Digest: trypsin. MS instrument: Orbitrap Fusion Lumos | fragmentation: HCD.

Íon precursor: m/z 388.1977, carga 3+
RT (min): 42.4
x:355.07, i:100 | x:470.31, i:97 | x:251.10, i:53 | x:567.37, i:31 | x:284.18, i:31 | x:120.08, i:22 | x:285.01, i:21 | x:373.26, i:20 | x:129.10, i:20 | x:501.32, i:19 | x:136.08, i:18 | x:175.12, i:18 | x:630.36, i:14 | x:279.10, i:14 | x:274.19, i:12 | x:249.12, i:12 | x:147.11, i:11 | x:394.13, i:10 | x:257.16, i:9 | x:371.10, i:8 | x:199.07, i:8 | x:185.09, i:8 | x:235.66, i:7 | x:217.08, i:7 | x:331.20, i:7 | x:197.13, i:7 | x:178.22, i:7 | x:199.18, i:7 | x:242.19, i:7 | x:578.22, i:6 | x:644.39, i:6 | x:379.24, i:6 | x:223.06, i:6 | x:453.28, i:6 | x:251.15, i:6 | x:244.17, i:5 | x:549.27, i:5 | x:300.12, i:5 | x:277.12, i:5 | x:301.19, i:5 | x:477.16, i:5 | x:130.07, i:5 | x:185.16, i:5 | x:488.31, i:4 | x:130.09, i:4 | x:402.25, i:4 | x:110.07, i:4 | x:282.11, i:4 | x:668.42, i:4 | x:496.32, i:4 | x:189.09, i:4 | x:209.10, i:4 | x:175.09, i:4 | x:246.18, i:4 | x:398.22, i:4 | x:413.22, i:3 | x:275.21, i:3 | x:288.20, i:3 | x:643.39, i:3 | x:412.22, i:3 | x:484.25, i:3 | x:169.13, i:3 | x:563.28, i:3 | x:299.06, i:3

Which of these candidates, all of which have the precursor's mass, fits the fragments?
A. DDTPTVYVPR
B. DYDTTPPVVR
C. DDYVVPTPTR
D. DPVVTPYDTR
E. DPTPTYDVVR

The answer is B.

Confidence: 0.99
Peaks accounted for: Y immonium 136.08, PV-CO internal 169.13, y1 175.12, DT-CO internal 189.09, PV internal 197.13, DT-H2O internal 199.07, DT internal 217.08, y4++ 235.66, a2 251.10, y2-NH3 257.16, y2 274.19, b2 279.10, y5++ 284.18, y3 373.26, b3 394.13, y4-NH3 453.28, y4 470.31, b4-H2O 477.16, y5 567.37, b5-H2O 578.22, y6 668.42